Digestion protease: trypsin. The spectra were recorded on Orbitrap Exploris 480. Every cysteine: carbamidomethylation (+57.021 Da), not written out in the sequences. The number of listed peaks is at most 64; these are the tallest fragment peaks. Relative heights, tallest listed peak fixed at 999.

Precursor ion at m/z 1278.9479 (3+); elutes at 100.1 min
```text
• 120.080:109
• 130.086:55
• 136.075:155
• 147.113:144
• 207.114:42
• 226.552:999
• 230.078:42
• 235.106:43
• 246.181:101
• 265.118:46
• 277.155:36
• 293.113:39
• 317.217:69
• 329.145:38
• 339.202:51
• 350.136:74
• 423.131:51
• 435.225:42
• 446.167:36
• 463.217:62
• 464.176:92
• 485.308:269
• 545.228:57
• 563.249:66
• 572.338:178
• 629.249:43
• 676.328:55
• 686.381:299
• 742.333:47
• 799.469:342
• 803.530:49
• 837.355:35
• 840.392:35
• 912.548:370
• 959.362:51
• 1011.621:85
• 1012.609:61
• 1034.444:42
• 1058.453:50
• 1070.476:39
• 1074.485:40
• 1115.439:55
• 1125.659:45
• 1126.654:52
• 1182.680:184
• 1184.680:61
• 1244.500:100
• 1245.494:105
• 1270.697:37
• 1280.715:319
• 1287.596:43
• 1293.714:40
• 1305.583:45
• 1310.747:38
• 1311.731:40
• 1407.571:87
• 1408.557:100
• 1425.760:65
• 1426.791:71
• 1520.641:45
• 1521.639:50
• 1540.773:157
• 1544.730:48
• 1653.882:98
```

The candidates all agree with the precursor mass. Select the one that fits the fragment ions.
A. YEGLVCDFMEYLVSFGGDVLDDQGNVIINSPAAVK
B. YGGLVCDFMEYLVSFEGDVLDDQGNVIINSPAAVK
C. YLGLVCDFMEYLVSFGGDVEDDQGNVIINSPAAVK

Result: A, YEGLVCDFMEYLVSFGGDVLDDQGNVIINSPAAVK. Matched fragment ions of the b and y series: 23 for A, 15 for B and 15 for C.

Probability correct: 99%
Explained peaks:
120.080,imm F
130.086,y_1-NH3
136.075,imm Y
147.113,y_1
207.114,int SF-CO
230.078,int GGD
235.106,int SF
246.181,y_2
265.118,a_2
277.155,int YL
293.113,b_2
317.217,y_3
329.145,int GGDV
339.202,int PAAV
350.136,b_3
423.131,int CDF
435.225,a_4
463.217,b_4
485.308,y_5
572.338,y_6
686.381,y_7
799.469,y_8
837.355,b_7
912.548,y_9
1011.621,y_10
1115.439,b_9
1125.659,y_11
1126.654,y_11 iso1
1182.680,y_12
1244.500,b_10
1245.494,b_10 iso1
1293.714,y_13-NH3
1310.747,y_13
1407.571,b_11
1425.760,y_14
1520.641,b_12
1521.639,b_12 iso1
1540.773,y_15
1653.882,y_16